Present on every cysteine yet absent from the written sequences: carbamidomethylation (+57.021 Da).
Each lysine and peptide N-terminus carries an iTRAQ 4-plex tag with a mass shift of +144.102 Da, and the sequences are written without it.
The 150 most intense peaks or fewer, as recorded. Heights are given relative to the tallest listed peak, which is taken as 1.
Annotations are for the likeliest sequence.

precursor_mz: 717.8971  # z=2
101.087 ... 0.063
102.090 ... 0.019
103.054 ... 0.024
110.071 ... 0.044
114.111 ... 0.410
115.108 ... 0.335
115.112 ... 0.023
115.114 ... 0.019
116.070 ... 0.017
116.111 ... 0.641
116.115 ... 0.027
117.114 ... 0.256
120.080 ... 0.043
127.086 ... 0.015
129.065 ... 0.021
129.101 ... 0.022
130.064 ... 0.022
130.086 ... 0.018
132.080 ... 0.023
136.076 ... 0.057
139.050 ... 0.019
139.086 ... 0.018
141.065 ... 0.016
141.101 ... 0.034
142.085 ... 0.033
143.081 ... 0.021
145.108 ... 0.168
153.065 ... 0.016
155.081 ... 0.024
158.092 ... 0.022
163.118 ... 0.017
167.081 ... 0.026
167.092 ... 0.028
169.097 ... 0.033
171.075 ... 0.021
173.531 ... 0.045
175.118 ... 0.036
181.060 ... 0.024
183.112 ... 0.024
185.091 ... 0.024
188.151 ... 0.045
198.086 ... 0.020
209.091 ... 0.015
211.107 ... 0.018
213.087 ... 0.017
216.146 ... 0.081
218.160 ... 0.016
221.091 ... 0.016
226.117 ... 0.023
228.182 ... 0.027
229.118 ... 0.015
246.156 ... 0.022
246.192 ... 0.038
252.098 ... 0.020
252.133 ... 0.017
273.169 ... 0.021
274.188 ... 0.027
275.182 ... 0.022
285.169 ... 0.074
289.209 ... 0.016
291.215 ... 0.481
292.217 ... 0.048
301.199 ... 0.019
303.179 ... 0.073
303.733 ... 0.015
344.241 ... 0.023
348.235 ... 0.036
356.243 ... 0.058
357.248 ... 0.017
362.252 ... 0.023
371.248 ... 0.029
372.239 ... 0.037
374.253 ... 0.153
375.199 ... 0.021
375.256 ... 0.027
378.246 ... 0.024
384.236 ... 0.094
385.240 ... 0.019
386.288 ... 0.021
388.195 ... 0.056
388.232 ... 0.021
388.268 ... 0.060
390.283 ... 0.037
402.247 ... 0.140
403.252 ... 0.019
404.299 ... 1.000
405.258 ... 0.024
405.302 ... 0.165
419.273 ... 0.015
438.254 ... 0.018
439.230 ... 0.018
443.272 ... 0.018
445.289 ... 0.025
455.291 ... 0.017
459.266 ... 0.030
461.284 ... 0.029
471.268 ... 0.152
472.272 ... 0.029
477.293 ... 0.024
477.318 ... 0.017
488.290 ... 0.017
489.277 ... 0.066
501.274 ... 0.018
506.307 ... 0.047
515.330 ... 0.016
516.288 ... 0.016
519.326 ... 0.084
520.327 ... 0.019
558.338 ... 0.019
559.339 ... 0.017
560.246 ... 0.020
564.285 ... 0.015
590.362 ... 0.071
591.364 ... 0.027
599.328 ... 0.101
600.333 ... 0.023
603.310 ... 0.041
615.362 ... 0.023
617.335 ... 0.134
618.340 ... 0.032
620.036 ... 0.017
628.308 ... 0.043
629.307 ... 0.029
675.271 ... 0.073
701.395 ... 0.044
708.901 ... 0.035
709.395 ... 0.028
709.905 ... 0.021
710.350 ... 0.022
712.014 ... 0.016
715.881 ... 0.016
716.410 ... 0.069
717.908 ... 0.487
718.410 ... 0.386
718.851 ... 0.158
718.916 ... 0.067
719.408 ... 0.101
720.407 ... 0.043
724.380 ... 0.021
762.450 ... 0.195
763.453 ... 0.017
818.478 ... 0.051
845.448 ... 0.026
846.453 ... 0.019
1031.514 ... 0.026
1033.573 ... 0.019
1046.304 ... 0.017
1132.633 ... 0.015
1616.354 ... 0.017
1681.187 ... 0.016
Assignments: y1 +K (291.215), y2 +L (404.299), y3 +D (519.326), y4 +A (590.362), y6 +VE (818.478), y8 +SQ (1033.573), y9 +V (1132.633), b1 +A (216.146), b2 +S (303.179), b3 +V (402.247), b4 +S (489.277), b5 +Q (617.335), b7 +VE (845.448), b9 +AD (1031.514), y1-NH3 (274.188), y2-H2O (386.288), y5-H2O (701.395), b2-H2O (285.169), b3-H2O (384.236), b4-H2O (471.268), b5-H2O (599.328), a1 (188.151), a2 (275.182), a3 (374.253), a4 (461.284), p-H2O²⁺ (708.901), p²⁺ (717.908), internal-VE-H2O (211.107), internal-VE (229.118), whole tag (145.108), reporter ion (114.111), reporter ion (115.108), reporter ion (115.112), reporter ion (115.114), reporter ion (116.111), reporter ion (116.115), reporter ion (117.114), y1+i (292.217), a3+i (375.256), b3-H2O+i (385.240), b3+i (403.252), y2+i (405.302), b4-H2O+i (472.272), y3+i (520.327), y4+i (591.364), b5-H2O+i (600.333), b5+i (618.340), p²⁺+i (718.410), p²⁺+2i (718.916), b7+i (846.453)
Candidate: ASVSQVEADLK
Posterior probability: 90%
Also possible: none close
Modifications: only the fixed ones | Formula: C56[13C]6H107N15[15N]2O21 | Explained intensity: 68% | Cleavages seen: 9 of 10 | Protein: Cytoskeleton-associated protein 4 (CKAP4, Q07065) | Residues: 541-551 | Species: Homo sapiens | Measured neutral mass: 1433.780 Da | Order taken from the database: V6-E7

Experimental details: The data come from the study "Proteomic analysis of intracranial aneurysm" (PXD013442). The sample was prepared from Homo sapiens. The sample: material: brain vessel tissue; groups in itraq mix: control and three intracranial aneurysm subgroups (pooled). Protease for the digest: trypsin. The mass spectrometer used was LTQ Orbitrap, with HCD as the fragmentation method.